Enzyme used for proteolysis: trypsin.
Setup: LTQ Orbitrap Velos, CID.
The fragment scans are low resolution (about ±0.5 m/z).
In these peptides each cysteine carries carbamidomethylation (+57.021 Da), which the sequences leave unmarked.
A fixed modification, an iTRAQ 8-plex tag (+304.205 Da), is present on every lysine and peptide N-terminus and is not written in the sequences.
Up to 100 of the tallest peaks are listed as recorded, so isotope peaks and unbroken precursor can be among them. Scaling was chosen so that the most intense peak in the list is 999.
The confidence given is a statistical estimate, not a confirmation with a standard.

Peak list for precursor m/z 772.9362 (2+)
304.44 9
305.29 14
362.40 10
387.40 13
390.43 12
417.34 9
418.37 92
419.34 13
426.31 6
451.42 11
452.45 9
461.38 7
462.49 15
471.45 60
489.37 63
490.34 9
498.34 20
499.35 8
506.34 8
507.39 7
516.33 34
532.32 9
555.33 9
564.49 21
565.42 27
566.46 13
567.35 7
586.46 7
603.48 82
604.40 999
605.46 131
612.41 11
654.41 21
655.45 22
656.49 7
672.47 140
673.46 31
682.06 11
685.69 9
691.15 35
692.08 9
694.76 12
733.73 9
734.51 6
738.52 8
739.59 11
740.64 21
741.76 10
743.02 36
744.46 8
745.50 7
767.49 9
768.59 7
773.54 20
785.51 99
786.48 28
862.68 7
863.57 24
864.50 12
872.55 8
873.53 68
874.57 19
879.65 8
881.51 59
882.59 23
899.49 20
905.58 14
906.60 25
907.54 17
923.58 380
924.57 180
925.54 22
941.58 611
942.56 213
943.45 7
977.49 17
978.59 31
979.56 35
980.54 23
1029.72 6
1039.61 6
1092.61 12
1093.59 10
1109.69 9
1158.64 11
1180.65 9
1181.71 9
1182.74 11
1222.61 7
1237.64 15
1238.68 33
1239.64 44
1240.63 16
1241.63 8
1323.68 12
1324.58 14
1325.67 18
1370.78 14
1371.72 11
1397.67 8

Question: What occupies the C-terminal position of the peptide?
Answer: It is arginine (R).

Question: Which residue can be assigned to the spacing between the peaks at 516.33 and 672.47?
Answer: Subtraction gives 156.14, which matches the residue mass of arginine (R) (156.10).

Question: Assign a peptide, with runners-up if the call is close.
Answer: LADPGDREVLR
Estimated confidence: secure, 99%

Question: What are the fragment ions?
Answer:
418.37	b1
419.34	b1 M+1
489.37	b2
490.34	b2 M+1
516.33	y4
564.49	y10++
604.40	b3
605.46	b3 M+1
654.41	y5-H2O
655.45	y5-NH3
656.49	y5-NH3 M+1
672.47	y5
873.53	b6
874.57	b6 M+1
923.58	y8-H2O
941.58	y8
942.56	y8 M+1
1239.64	b9-H2O
1240.63	b9-H2O M+1